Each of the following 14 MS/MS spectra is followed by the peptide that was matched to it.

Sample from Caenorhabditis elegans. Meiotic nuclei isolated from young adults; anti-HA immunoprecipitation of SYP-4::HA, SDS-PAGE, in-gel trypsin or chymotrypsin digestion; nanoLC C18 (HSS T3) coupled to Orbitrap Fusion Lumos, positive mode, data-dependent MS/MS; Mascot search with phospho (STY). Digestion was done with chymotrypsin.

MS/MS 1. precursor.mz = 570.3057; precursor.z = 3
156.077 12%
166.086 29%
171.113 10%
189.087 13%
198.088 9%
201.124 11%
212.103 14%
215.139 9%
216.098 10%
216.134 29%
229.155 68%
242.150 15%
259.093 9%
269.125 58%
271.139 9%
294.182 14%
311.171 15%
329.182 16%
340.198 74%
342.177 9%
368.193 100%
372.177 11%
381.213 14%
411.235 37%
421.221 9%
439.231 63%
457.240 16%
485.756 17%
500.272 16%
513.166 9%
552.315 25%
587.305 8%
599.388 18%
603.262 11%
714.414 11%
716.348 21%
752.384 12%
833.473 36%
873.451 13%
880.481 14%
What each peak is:
166.086,y1
716.348,b6
880.481,y7
381.213,y3
294.182,y2
189.087,a2
752.384,y6
603.262,b5
Rank 1: DTKEELIKEELSKF (0.90)

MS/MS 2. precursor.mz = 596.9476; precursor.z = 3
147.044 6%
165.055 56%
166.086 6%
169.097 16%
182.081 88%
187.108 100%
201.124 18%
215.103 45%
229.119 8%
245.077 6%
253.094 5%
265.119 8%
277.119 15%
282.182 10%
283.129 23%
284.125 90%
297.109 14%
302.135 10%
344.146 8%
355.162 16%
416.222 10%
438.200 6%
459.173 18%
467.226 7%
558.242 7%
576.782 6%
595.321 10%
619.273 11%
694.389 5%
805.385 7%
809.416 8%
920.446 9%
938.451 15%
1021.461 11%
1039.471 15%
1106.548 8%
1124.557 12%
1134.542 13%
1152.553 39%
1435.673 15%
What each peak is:
187.108,a2
284.125,int(PAD)
182.081,y1
215.103,b2
1152.553,b10
283.129,y2
459.173,b4
201.124,int(VE-CO)
355.162,int(PADA)
169.097,int(PA)
1435.673,b13
1039.471,b9
1134.542,b10-H2O
1124.557,a10
619.273,y6-H2O
1021.461,b9-H2O
282.182,int(LPA)
265.119,y2-H2O
229.119,int(VE)
344.146,b3
805.385,b7-H2O
467.226,int(HDTL)
558.242,b5
576.782,b10 2+
245.077,int(ED)
253.094,int(HD)
Rank 1: DVEDVKHDTLPADATY (0.99)

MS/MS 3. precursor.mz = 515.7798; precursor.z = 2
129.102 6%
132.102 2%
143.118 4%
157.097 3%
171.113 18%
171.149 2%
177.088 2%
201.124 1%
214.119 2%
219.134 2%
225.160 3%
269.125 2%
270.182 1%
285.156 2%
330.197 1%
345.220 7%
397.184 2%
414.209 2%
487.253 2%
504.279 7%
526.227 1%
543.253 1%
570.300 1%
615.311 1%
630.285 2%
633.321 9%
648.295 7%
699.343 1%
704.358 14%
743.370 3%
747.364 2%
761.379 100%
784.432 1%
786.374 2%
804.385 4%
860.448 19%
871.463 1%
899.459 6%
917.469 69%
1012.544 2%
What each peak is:
761.379,y7
917.469,y9
860.448,y8
171.113,b2
704.358,y6
633.321,y5
504.279,y4
129.102,int(GV-CO)
899.459,b9
143.118,a2
157.097,int(GV)
743.370,y7-H2O
132.102,y1
414.209,int(GAER)
214.119,int(GVG)
219.134,y2
487.253,y4-NH3
285.156,int(GVGA)
270.182,b3
871.463,a9
615.311,y5-H2O
201.124,y2-H2O
Rank 1: IGVGAERESL (0.99)

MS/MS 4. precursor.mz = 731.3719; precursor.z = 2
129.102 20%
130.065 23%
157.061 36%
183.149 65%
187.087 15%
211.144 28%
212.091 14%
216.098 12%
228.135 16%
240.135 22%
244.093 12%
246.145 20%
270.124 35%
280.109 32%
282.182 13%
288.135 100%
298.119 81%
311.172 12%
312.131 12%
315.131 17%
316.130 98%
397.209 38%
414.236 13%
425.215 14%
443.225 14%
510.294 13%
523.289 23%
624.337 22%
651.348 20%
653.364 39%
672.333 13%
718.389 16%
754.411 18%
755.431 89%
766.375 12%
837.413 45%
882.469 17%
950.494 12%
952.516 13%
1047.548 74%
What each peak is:
288.135,a2
316.130,b2
298.119,b2-H2O
1047.548,y9
837.413,y7
653.364,int(PIADQK)
397.209,int(PIAD)
523.289,y4
651.348,y5
315.131,int(ADQ)
443.225,int(ADQK)
282.182,int(PIA)
766.375,y6
950.494,y8
Rank 1: EWVPIADQKTQF (0.99)

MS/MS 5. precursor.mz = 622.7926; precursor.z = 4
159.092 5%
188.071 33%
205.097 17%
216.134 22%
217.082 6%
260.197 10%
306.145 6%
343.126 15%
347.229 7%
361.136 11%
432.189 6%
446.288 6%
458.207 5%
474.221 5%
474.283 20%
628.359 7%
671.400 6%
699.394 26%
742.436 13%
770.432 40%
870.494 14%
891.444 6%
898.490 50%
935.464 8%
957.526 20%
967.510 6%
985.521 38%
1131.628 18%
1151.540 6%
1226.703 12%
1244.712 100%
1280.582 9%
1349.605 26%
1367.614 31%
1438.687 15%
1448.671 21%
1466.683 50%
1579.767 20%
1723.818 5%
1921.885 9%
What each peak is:
1466.683,b14
1367.614,b13
1349.605,b13-H2O
1448.671,b14-H2O
1579.767,b15
205.097,y1
1438.687,a14
361.136,int(SGES)
1280.582,b12
1921.885,b19-H2O
935.464,b9
1151.540,b11
306.145,y2
432.189,y4-H2O
1723.818,b17
159.092,immonium W
Rank 1: RC(+57.02)AAKGGPHSEESVISGESVSGTW (0.90)

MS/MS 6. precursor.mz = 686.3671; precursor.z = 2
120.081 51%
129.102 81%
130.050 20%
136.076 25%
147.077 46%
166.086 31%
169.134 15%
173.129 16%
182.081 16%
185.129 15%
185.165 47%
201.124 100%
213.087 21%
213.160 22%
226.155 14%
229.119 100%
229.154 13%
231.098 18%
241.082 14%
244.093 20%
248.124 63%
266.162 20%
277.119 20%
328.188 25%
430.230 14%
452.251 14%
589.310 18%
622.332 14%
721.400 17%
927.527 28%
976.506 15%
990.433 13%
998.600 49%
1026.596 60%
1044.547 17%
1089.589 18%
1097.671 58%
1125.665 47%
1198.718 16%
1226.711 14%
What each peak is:
229.119,b2
201.124,a2
136.076,immonium Y
328.188,b3
589.310,y5
1044.547,y9
182.081,y1
452.251,y4
Rank 1: DLVVDQIHKAAY (0.90)

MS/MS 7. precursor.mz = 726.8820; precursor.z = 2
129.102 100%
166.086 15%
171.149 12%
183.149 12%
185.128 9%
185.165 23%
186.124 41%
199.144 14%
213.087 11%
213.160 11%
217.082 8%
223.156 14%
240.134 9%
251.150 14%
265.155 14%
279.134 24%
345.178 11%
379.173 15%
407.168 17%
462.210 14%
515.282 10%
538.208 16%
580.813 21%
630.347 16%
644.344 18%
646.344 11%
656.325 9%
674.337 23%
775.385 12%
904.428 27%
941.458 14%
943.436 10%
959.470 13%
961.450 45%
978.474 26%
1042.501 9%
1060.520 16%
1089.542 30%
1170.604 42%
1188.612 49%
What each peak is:
1188.612,b11
961.450,b9
1170.604,b11-H2O
1089.542,b10
904.428,b8
674.337,b6
644.344,b12 2+
166.086,y1
265.155,y2
775.385,b7
345.178,b3
646.344,a6
943.436,b9-H2O
656.325,b6-H2O
Rank 1: KTDESITEGKVVF (0.99)

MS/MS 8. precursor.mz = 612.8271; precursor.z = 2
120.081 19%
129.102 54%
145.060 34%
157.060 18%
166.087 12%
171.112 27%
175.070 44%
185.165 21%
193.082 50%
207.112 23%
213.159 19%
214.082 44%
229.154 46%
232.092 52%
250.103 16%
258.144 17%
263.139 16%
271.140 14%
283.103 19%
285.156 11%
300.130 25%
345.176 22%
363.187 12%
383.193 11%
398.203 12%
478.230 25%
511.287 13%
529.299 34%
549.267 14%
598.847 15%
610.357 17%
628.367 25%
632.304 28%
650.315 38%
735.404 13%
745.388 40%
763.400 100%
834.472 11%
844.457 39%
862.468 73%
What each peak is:
763.400,b7
862.468,b8
232.092,y3-H2O
193.082,y2
175.070,y2-H2O
745.388,b7-H2O
844.457,b8-H2O
650.315,b6
145.060,int(GS)
632.304,b6-H2O
171.112,int(IG)
478.230,b4
207.112,a2
345.176,y4-H2O
185.165,int(IV-CO)
213.159,int(IV)
120.081,immonium F
258.144,int(IGS)
250.103,y3
549.267,b5
735.404,a7
363.187,y4
834.472,a8
Rank 1: SFKDATIVIGSS (0.99)

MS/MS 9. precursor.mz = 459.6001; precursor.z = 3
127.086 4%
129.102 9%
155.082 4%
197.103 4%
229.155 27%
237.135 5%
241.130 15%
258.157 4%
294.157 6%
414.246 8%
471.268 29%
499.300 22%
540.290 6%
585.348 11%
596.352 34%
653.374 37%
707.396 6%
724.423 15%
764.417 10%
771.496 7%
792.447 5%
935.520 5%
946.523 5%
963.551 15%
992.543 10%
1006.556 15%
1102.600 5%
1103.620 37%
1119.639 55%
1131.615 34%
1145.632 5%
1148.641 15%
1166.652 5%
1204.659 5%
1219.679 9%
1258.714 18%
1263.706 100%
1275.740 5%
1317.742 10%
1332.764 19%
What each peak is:
1119.639,y12
653.374,y7
596.352,y6
1131.615,b12-NH3
471.268,b5
229.155,y2
499.300,y5
1258.714,y13-NH3
1148.641,b12
724.423,b7
963.551,y10
241.130,b2-NH3
764.417,b8-NH3
992.543,b11
414.246,b4
707.396,b7-NH3
1275.740,y13
935.520,b10
946.523,y10-NH3
792.447,y8-NH3
127.086,int(GP-CO)
155.082,int(GP)
258.157,b2
Rank 1: TRGVGPRGPGGRPL (0.99)

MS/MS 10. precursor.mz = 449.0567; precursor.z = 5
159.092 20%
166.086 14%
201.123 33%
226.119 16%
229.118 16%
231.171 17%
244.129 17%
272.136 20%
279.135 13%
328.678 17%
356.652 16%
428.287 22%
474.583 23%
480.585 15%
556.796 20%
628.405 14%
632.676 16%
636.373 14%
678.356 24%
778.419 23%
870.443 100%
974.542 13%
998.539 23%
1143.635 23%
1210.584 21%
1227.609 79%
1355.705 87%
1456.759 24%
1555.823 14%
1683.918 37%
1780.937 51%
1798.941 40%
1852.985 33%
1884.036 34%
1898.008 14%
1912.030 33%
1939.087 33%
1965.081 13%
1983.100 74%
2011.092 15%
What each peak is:
870.443,b7
1355.705,b11
1227.609,b10
1983.100,a17
1780.937,b15-H2O
1798.941,b15
1683.918,b14
1884.036,a16
201.123,int(TV)
1912.030,b16
1456.759,b12
678.356,b11 2+
778.419,b13 2+
998.539,b8
1210.584,b10-NH3
272.136,b2
556.796,b9 2+
244.129,int(DK)
328.678,b5 2+
231.171,y2
229.118,int(VE)
2011.092,b17
1555.823,b13
Rank 1: RDRVEVDKNDKTVKDLVVL (0.99)

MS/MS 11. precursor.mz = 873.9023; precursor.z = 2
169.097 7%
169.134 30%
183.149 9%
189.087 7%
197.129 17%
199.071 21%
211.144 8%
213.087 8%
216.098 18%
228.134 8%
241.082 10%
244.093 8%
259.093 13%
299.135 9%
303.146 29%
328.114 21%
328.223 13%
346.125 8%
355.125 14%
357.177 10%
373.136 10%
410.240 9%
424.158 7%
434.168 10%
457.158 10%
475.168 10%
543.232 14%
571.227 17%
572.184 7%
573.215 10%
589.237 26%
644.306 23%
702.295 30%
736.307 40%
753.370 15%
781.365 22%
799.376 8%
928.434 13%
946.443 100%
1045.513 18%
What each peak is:
946.443,y8
736.307,y6
169.134,int(VP-CO)
702.295,b6
303.146,y2
589.237,y5
644.306,int(PIFGND)
328.114,b3-H2O
199.071,b2-H2O
1045.513,y9
216.098,int(EN-CO)
571.227,y5-H2O
197.129,int(VP)
355.125,int(EEN-H2O)
259.093,int(EE)
928.434,y8-H2O
434.168,int(FGND)
373.136,int(EEN)
241.082,int(EE-H2O)
457.158,b4-H2O
475.168,b4
357.177,int(ENL)
183.149,int(PI-CO)
346.125,b3
228.134,int(NL)
211.144,int(PI)
244.093,int(EN)
424.158,int(GNDH)
572.184,b5-NH3
189.087,a2
Rank 1: DTEENLVPIFGNDHF (0.99)

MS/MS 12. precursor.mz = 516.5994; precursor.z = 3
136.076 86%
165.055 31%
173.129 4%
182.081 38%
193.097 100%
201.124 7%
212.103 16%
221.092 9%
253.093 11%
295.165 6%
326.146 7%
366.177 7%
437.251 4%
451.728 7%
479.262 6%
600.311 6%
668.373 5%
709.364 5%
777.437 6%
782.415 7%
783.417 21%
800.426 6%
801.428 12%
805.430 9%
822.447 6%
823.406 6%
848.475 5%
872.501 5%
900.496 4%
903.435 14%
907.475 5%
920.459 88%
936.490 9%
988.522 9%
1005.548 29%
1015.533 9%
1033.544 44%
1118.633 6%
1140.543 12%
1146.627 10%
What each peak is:
193.097,a2
136.076,immonium Y
182.081,y1
1140.543,b10
221.092,b2
366.177,int(IHD)
326.146,int(PNN)
479.262,int(IHDL)
295.165,y2
668.373,int(PNNKTI)
Rank 1: GYPNNKTIHDLLY (0.90)

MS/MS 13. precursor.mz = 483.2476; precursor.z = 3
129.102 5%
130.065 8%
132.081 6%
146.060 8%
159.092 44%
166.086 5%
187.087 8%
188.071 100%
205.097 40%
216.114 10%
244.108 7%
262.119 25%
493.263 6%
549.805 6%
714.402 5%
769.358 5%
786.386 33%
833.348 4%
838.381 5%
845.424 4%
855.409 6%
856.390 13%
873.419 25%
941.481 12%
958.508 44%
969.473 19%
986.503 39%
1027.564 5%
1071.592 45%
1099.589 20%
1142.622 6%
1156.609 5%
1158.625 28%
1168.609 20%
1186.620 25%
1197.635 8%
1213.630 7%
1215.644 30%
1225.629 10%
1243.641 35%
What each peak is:
1071.592,a9
958.508,a8
159.092,immonium W
205.097,y1
986.503,b8
1243.641,b11
786.386,b6
1215.644,a11
1158.625,a10
873.419,b7
262.119,y2
1186.620,b10
1168.609,b10-H2O
1099.589,b9
969.473,b8-NH3
856.390,b7-NH3
1225.629,b11-H2O
187.087,y1-H2O
244.108,y2-H2O
855.409,b7-H2O
769.358,b6-NH3
845.424,a7
Rank 1: TQRERDSLISGW (0.99)

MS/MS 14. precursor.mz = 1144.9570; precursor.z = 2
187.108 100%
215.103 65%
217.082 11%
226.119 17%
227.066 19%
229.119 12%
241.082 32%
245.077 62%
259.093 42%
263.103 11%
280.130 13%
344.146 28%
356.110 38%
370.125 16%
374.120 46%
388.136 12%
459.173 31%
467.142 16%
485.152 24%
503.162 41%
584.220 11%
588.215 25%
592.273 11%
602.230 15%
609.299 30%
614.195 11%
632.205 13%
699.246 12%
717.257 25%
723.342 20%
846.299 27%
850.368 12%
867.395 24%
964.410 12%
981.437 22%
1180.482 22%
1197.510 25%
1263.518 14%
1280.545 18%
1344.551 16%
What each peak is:
187.108,a2
215.103,b2
245.077,int(ED)
374.120,int(EDE)
259.093,int(EE)
503.162,int(EDEE)
356.110,int(EDE-H2O)
241.082,int(EE-H2O)
459.173,b4
609.299,y5
344.146,b3
846.299,b7
588.215,b5
717.257,b6
1197.510,y11
867.395,y8
1180.482,y11-NH3
981.437,y9
723.342,y6
227.066,int(ED-H2O)
1280.545,y12-CH4SO
1344.551,y12
370.125,int(EEE-H2O)
280.130,y2
388.136,int(EEE)
850.368,y8-NH3
229.119,int(VE)
964.410,y9-NH3
699.246,b6-H2O
263.103,y2-NH3
217.082,int(SE)
592.273,y5-NH3
Rank 1: DVEDEEEVM(+15.99)SENGSNKSNNF (0.99)